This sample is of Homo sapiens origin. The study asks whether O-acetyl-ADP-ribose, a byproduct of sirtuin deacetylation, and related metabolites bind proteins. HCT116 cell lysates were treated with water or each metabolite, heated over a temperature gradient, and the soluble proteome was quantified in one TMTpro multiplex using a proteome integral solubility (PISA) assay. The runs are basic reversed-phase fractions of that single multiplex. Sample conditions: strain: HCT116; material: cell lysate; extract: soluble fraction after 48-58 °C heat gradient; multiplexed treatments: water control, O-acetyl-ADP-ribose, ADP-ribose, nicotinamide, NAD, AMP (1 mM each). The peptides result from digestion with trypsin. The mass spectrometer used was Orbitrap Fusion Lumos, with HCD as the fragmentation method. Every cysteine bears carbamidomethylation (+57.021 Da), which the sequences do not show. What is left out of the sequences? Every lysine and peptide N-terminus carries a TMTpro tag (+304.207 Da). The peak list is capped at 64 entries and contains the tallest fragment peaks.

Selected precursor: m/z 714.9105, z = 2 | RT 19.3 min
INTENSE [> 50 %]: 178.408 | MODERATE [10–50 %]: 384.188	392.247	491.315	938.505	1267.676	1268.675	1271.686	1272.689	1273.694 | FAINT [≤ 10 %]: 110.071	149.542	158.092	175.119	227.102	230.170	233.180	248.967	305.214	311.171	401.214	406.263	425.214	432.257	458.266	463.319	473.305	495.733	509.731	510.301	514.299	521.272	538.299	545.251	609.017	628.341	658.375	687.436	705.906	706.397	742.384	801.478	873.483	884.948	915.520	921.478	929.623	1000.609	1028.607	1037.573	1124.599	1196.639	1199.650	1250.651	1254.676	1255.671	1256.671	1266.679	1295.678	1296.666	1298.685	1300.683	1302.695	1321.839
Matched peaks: 158.092 y1-NH3 | 175.119 y1 | 305.214 tag ion | 311.171 int(PVN) | 384.188 y3-NH3 | 392.247 b1 | 401.214 y3 | 425.214 int(PVNN) | 463.319 a2 | 473.305 b2-H2O | 491.315 b2 | 514.299 y4 | 538.299 int(PVNNL) | 628.341 y5 | 687.436 b4 | 705.906 precursor-H2O²⁺ | 706.397 precursor-NH3²⁺ | 742.384 y6 | 801.478 b5 | 915.520 b6 | 921.478 y8-NH3 | 938.505 y8 | 1000.609 a7 | 1028.607 b7 | 1037.573 y9
Plausible peptides:
1. SVPVNNLPER (prob. 0.99)
Molecular formula: C56[13C]7H106N16[15N]2O19
Precursor mass error: +0.5 ppm
Matched intensity: 28%
Bond coverage: 7 of 9
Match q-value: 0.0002
Neutral mass: 1427.806 Da
Order not shown by the fragments: P3-V4, P8-E9